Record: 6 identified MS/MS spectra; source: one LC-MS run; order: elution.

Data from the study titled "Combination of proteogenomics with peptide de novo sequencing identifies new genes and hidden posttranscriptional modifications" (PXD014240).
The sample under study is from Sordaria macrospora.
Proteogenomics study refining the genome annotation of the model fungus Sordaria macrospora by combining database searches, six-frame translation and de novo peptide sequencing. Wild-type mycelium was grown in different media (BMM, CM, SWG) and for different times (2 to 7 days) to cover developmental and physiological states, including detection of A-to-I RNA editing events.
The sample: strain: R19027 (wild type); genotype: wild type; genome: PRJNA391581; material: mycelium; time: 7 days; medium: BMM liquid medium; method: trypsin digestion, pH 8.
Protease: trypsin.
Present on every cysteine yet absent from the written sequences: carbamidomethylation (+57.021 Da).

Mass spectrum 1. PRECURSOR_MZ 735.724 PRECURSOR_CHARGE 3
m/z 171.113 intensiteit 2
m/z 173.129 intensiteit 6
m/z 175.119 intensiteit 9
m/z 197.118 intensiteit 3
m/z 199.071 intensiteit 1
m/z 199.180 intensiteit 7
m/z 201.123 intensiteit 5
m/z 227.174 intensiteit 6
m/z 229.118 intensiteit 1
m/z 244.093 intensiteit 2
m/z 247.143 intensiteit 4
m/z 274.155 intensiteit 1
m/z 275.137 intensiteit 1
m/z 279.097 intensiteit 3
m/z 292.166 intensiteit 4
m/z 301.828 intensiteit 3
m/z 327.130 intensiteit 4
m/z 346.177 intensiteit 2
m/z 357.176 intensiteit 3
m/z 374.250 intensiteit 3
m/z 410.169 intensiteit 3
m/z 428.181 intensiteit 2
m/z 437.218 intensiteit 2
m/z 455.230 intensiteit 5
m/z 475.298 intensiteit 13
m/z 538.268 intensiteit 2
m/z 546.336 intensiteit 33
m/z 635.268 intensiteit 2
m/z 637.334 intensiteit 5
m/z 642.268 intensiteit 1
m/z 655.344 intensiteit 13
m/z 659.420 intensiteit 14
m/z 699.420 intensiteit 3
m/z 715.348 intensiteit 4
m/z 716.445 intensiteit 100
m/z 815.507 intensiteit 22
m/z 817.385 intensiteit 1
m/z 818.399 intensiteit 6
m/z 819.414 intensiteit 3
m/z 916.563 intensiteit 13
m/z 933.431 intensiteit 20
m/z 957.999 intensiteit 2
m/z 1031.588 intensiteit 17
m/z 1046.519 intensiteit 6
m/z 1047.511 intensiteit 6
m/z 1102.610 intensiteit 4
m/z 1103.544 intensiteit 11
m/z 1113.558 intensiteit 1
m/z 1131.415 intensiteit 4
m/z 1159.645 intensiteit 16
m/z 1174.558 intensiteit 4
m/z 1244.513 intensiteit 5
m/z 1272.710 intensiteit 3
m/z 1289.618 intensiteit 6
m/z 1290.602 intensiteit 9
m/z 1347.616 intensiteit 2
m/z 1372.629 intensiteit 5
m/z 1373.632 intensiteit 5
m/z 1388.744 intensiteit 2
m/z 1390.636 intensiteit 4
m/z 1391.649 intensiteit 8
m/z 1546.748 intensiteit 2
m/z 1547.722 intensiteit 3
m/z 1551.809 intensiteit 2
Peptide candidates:
  KYYTVYDLGADTVGIATAKR (0.99)
PTMs: none | Formula: C100H157N25O31 | Bonds covered: 16 of 19 | Organism: Sordaria macrospora | Order not fixed by the main ion series: K1-Y2, T4-V5, A18-K19
Ion assignments: 171.11 is int. LG; 173.13 is int. TV-CO; 175.12 is y1; 201.12 is int. TV; 229.12 is int. DL; 244.09 is int. GAD; 274.16 is b2-H2O; 275.14 is b2-NH3; 279.10 is int. YD; 292.17 is b2; 357.18 is int. DLGA; 374.25 is y3; 410.17 is int. YYT-H2O; 428.18 is int. YYT; 437.22 is b3-H2O; 455.23 is b3; 475.30 is y4; 538.27 is b4-H2O; 546.34 is y5; 637.33 is b5-H2O; 655.34 is b5; 659.42 is y6; 699.42 is y7-NH3; 716.45 is y7; 815.51 is y8; 818.40 is b6; 916.56 is y9; 933.43 is b7; 1031.59 is y10; 1046.52 is b8; 1102.61 is y11; 1103.54 is b9; 1159.65 is y12; 1174.56 is b10; 1272.71 is y13; 1289.62 is b11; 1372.63 is b12-H2O; 1373.63 is b12-NH3; 1390.64 is b12; 1546.75 is b14

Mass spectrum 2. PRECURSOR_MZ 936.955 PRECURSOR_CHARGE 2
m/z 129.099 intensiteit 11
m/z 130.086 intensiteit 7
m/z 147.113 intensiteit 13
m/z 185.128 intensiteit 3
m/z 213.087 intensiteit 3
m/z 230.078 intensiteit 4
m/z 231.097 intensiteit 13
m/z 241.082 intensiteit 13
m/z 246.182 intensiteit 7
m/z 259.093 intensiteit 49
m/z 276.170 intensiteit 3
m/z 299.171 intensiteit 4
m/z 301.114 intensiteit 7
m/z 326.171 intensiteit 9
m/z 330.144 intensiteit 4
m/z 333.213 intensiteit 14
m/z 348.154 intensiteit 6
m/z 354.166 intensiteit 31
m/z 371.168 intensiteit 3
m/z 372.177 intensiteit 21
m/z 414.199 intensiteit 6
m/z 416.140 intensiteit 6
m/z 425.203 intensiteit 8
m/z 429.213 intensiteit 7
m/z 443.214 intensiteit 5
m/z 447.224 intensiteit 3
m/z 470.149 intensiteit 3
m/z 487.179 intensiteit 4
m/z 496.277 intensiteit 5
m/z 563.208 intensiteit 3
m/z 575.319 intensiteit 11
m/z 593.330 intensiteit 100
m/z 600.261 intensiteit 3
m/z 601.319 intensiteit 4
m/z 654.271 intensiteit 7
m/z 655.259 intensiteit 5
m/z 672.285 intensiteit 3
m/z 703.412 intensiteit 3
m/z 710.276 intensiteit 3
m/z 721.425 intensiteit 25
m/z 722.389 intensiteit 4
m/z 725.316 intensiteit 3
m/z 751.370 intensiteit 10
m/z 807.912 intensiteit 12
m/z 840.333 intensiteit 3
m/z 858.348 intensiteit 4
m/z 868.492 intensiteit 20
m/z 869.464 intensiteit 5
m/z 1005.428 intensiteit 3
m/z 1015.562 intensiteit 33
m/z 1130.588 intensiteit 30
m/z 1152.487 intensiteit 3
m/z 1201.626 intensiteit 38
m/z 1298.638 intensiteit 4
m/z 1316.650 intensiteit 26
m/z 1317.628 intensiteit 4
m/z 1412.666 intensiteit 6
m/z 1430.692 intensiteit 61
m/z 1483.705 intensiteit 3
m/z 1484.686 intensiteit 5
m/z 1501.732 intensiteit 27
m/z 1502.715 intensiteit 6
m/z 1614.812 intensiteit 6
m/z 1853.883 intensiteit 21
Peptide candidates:
  EELANDADFFKPYSVK (0.99)
PTMs: none | Formula: C86H125N19O28 | Bonds covered: 14 of 15 | Organism: Sordaria macrospora | Order not fixed by the main ion series: none
Ion assignments: 130.09 is y1-NH3; 147.11 is y1; 185.13 is int. LA; 230.08 is int. ND; 231.10 is a2; 241.08 is b2-H2O; 246.18 is y2; 259.09 is b2; 276.17 is int. FK; 299.17 is int. LAN; 301.11 is int. AND; 330.14 is int. PYS-H2O; 333.21 is y3; 348.15 is int. PYS; 354.17 is b3-H2O; 372.18 is b3; 414.20 is int. LAND; 416.14 is int. NDAD; 425.20 is b4-H2O; 443.21 is b4; 447.22 is int. PYSV; 496.28 is y4; 575.32 is y5-H2O; 593.33 is y5; 601.32 is y10²⁺; 654.27 is b6-H2O; 655.26 is b6-NH3; 672.29 is b6; 703.41 is y6-H2O; 721.43 is y6; 725.32 is b7-H2O; 751.37 is y13²⁺; 807.91 is y14²⁺; 840.33 is b8-H2O; 858.35 is b8; 868.49 is y7; 1015.56 is y8; 1130.59 is y9; 1152.49 is b10; 1201.63 is y10; 1298.64 is y11-H2O; 1316.65 is y11; 1430.69 is y12; 1501.73 is y13; 1614.81 is y14

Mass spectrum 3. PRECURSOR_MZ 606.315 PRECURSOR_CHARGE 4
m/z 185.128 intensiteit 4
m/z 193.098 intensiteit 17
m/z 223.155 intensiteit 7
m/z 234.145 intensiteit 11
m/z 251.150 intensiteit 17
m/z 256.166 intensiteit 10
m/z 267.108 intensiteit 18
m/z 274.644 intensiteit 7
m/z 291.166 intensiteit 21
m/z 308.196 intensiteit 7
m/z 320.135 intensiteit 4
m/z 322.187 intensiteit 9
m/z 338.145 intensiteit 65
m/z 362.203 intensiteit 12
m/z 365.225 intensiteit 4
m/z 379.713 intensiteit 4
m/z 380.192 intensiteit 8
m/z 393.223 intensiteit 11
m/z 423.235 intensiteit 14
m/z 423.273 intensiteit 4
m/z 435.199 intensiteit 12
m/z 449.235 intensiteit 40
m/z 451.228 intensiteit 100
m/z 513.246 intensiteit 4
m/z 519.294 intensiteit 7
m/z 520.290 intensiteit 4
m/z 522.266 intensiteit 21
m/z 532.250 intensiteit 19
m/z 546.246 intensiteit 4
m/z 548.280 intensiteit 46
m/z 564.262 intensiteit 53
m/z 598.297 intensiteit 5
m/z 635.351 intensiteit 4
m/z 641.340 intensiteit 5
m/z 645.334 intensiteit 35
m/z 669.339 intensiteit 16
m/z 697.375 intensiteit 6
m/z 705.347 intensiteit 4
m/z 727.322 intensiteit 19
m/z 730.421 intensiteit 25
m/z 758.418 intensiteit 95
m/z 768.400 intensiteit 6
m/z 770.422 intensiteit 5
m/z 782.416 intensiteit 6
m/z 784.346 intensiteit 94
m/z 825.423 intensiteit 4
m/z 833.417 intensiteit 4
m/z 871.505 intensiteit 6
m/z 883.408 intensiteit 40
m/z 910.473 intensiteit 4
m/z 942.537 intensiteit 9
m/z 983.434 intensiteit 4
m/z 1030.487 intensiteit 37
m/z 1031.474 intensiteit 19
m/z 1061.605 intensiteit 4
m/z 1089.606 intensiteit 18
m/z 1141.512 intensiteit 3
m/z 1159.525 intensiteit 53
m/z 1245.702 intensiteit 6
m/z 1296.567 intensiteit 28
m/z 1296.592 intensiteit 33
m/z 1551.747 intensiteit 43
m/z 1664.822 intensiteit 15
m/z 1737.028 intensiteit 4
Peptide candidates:
  AEHLPPLIAAIHEFVGYDSAGSK (0.99)
PTMs: none | Formula: C111H168N28O33 | Bonds covered: 19 of 22 | Organism: Sordaria macrospora | Order not fixed by the main ion series: A1-H3, S22-K23
Ion assignments: 185.13 is int. IA; 223.16 is int. HL-CO; 234.15 is y2; 251.15 is int. HL; 256.17 is int. IAA; 267.11 is int. EH; 274.64 is b5²⁺; 291.17 is y3; 308.20 is int. LPP; 320.14 is b3-H2O; 322.19 is int. AIH; 338.15 is b3; 362.20 is y4; 379.71 is b7²⁺; 380.19 is int. EHL; 393.22 is int. AAIH; 423.24 is a4; 449.24 is y5; 451.23 is b4; 513.25 is int. HEFV; 520.29 is a5; 546.25 is y6-H2O; 548.28 is b5; 564.26 is y6; 645.33 is b6; 705.35 is y13²⁺; 727.32 is y7; 730.42 is a7; 758.42 is b7; 770.42 is b14²⁺; 784.35 is y8; 871.51 is b8; 883.41 is y9; 942.54 is b9; 1030.49 is y10; 1141.51 is y11-H2O; 1159.53 is y11; 1245.70 is b12-H2O; 1296.59 is y12; 1551.75 is y15; 1664.82 is y16

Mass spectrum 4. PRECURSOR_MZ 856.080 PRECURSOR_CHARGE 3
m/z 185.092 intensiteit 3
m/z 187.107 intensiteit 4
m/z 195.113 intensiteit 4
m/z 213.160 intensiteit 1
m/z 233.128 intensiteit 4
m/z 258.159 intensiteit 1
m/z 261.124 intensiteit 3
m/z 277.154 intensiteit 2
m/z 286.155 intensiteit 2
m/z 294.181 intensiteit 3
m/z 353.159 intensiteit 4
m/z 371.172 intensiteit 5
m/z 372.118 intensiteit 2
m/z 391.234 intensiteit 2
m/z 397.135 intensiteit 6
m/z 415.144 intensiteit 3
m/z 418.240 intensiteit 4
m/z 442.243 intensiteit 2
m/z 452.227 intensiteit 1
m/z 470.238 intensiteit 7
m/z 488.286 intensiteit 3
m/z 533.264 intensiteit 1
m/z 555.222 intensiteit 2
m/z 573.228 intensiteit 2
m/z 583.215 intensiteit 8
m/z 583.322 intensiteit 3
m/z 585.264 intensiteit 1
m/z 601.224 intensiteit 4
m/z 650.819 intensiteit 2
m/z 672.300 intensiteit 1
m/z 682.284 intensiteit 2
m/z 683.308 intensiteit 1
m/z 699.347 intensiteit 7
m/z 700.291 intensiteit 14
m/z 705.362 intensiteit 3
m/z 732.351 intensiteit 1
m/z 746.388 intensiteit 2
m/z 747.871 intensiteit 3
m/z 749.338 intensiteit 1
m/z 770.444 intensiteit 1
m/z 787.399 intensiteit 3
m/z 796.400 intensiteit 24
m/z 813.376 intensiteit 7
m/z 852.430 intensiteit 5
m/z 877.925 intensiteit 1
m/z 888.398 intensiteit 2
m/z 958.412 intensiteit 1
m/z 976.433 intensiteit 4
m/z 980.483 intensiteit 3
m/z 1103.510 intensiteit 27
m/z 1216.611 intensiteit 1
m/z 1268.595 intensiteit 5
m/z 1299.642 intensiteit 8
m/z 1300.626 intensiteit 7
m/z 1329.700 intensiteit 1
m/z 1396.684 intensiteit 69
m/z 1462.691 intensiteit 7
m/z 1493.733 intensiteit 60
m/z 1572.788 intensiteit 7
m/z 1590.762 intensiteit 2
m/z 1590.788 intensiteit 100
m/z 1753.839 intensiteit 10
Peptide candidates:
  DDPSWVIYPPPPVPAWSEDRDK (0.99)
PTMs: none | Formula: C119H168N28O36 | Bonds covered: 12 of 21 | Organism: Sordaria macrospora | Order not fixed by the main ion series: D1-S4, P12-V13, P14-W16, S17-E18, R20-K22
Ion assignments: 185.09 is int. PS; 195.11 is int. PP; 213.16 is int. VI; 233.13 is int. YP-CO; 258.16 is int. WV-CO; 261.12 is int. YP; 277.15 is int. IY; 286.16 is int. WV; 294.18 is int. PPV; 353.16 is int. PSW-H2O; 371.17 is int. PSW; 391.23 is int. PPPV; 397.14 is b4-H2O; 415.14 is b4; 418.24 is y3; 470.24 is int. PSWV; 488.29 is int. PPPPV; 533.26 is y4; 573.23 is a5; 583.22 is b5-H2O; 583.32 is int. PSWVI; 601.22 is b5; 672.30 is a6; 682.28 is b6-H2O; 700.29 is b6; 746.39 is int. PSWVIY; 749.34 is y6; 813.38 is b7; 976.43 is b8; 1103.51 is y9; 1299.64 is y11; 1396.68 is y12; 1493.73 is y13; 1572.79 is y14-H2O; 1590.79 is y14; 1753.84 is y15

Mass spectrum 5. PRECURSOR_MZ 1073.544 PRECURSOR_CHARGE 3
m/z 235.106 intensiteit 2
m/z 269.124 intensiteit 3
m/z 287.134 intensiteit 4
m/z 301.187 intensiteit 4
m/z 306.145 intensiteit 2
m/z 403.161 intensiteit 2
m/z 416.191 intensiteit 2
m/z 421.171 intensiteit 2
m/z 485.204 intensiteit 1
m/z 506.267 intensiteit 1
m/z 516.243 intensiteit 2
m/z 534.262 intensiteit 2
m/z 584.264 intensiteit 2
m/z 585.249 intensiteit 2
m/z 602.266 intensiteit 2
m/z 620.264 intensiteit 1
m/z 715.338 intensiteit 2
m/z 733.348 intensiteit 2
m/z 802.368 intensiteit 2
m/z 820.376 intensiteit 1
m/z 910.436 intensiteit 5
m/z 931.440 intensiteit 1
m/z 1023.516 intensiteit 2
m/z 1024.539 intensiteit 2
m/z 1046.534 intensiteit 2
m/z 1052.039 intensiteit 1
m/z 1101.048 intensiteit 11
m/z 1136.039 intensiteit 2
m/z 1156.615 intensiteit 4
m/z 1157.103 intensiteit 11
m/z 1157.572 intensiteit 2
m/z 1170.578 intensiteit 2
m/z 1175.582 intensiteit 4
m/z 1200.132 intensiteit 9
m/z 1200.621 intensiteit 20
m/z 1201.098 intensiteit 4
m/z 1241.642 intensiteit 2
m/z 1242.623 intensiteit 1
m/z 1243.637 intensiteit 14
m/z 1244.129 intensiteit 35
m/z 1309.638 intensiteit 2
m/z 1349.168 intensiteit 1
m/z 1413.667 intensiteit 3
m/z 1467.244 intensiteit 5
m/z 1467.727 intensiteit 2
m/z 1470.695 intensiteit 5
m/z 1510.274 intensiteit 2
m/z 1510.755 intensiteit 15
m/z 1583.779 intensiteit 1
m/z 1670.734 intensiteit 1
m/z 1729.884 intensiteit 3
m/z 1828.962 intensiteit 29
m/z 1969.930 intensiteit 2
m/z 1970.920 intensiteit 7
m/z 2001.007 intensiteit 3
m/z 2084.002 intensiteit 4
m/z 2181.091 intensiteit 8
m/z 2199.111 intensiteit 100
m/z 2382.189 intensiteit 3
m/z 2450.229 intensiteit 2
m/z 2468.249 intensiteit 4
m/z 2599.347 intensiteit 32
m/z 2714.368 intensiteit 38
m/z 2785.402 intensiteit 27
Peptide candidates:
  AQSFADLSSLPTGDVGLLRDECQQAASLLR (0.90)
PTMs: only the fixed ones | Formula: C136H224N40O48S | Bonds covered: 14 of 29 | Organism: Sordaria macrospora | Order not fixed by the main ion series: A1-Q2, P11-T12, G13-D14, G16-D20, C22-R30
Ion assignments: 235.11 is int. SF; 269.12 is b3-H2O; 287.13 is b3; 306.15 is int. SFA; 416.19 is b4-H2O; 421.17 is int. SFAD; 620.26 is b6; 715.34 is b7-H2O; 733.35 is b7; 802.37 is b8-H2O; 820.38 is b8; 1046.53 is y9; 1156.62 is y21²⁺; 1157.57 is y10-H2O; 1175.58 is y10; 1200.13 is y22²⁺; 1243.64 is y23²⁺; 1244.13 is y23²⁺+i; 1349.17 is y25-NH3²⁺; 1510.27 is y28²⁺; 1729.88 is y15; 1828.96 is y16; 2001.01 is y18; 2181.09 is y20-H2O; 2199.11 is y20; 2382.19 is y22-NH3; 2468.25 is y23-H2O; 2599.35 is y24; 2714.37 is y25; 2785.40 is y26
Probable second peptide in the scan: TADNTVYALWIGTNDLGGDAFLTENQHPGK (3+, m/z 1073.52): 301.19 is y3; 910.44 is y8; 1023.52 is y9; 1170.58 is y10; 1413.67 is y13; 1470.70 is y14; 1583.78 is y15; 1970.92 is y19; 2084.00 is y20

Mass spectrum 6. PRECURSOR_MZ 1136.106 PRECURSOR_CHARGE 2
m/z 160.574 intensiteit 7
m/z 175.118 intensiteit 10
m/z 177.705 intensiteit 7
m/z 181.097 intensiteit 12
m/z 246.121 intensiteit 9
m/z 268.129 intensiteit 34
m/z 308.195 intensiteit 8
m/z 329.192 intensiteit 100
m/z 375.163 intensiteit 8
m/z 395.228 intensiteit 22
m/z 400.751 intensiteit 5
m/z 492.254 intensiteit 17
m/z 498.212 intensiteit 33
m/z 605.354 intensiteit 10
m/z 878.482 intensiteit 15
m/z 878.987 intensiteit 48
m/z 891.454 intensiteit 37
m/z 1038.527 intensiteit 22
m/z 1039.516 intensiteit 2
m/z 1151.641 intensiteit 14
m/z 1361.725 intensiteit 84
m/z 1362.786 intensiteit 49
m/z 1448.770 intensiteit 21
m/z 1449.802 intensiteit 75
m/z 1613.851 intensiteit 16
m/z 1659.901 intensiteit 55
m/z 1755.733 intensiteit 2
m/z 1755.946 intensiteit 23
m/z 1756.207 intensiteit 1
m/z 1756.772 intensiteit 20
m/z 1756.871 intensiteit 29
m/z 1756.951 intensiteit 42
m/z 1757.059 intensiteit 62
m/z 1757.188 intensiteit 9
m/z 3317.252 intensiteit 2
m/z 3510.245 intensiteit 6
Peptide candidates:
  (+42.01)-STPTSPPISPLLFSAQLYPGR (0.90)
PTMs: acetylation on the N-terminus | Formula: C105H163N25O31 | Bonds covered: 9 of 20 | Organism: Sordaria macrospora | Order not fixed by the main ion series: S1-S5, P6-I8, P10-L11, S14-L17, P19-G20
Ion assignments: 175.12 is y1; 308.20 is int. PPI; 329.19 is y3; 395.23 is int. SPPI; 492.25 is y4; 498.21 is b5-H2O; 878.48 is y16²⁺; 891.45 is y8; 1038.53 is y9; 1151.64 is y10; 1361.73 is y12; 1448.77 is y13; 1755.95 is y16